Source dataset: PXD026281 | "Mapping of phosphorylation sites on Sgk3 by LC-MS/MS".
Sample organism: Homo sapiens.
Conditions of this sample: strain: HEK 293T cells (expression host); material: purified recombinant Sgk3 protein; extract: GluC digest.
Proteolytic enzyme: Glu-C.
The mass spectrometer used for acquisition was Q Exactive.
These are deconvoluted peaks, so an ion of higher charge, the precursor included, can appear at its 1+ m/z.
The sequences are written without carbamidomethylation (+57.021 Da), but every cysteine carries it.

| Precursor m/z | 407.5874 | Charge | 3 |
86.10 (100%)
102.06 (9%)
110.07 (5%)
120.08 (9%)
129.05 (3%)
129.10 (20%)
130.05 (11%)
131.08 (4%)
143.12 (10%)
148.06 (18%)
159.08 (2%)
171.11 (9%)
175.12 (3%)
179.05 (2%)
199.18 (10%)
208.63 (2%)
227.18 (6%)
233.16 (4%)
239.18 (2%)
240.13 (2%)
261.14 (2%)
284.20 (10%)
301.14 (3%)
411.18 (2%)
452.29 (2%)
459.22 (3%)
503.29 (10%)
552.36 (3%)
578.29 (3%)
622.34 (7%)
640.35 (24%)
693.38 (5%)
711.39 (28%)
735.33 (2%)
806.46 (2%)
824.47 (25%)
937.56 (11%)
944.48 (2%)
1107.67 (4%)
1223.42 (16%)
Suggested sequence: LGIILAHTNLR
Confidence: firm, 99%
Also possible: nothing close
Modified residues: none
Chemical formula: C55H97N17O14
Calculated mass: 1219.7401 Da
Error: +0.2 ppm
Source protein: Bifunctional purine biosynthesis protein ATIC (ATIC, P31939)
Position in protein: 578-588
Neutral mass: 1219.740 Da
Specificity: one end was not made by the enzyme
Stretches of unproven order: T8-L10
Marked peaks: 86.10 -> imm(L/I); 110.07 -> imm(H); 143.12 -> a2; 171.11 -> b2; 175.12 -> y1; 199.18 -> int II-CO; 227.18 -> int II; 284.20 -> b3; 503.29 -> y4; 622.34 -> y5-H2O; 640.35 -> y5; 693.38 -> y6-H2O; 711.39 -> y6; 806.46 -> y7-H2O; 824.47 -> y7; 937.56 -> y8; 1107.67 -> y10